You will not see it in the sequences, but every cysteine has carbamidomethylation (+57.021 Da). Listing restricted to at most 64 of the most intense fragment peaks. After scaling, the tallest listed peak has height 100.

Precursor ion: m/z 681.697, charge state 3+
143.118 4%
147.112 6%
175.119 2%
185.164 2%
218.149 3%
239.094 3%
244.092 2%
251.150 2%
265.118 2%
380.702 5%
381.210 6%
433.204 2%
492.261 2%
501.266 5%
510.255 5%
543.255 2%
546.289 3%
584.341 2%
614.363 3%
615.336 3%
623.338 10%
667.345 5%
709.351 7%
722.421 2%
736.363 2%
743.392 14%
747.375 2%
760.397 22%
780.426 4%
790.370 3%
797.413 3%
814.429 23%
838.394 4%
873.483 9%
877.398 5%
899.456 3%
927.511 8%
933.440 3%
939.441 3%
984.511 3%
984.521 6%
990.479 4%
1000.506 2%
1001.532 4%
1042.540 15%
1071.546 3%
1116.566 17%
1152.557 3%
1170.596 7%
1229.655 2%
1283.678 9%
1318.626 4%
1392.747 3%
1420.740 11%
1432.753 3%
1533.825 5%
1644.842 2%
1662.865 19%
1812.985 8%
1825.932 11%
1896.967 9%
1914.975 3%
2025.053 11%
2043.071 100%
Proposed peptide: TEK[+14.0157]QLEAIDQLHLEYAK
Certainty: medium, 75%
Competing matches: TE[+14.0157]KQLEAIDQLHLEYAK [very low, 10%]
Localization is not certain.
Source protein: Alpha-actinin-4 (ACTN4, O43707); Organism: Homo sapiens
Identified fragments for the first candidate: 147.112 y1; 218.149 y2; 244.092 internal DQ; 251.150 internal LH; 380.702 y6++; 381.210 y3; 501.266 b4; 510.255 y4; 543.255 internal HLEY; 623.338 y5; 743.392 b6; 760.397 y6; 814.429 b7; 873.483 y7; 927.511 b8; 984.511 y8-NH3; 1001.532 y8; 1042.540 b9; 1116.566 y9; 1170.596 b10; 1229.655 y10; 1283.678 b11; 1392.747 a12; 1420.740 b12; 1533.825 b13; 1644.842 b14-H2O; 1662.865 b14; 1812.985 y15; 1825.932 b15; 1896.967 b16; 2043.071 prec

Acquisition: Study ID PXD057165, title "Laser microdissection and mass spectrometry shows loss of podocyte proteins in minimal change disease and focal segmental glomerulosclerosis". Species of origin: Homo sapiens. The sample: material: kidney glomeruli (laser-microdissected, FFPE biopsy); clinical group: membranous nephropathy. The proteins had been digested by trypsin. The instrument used was Q Exactive.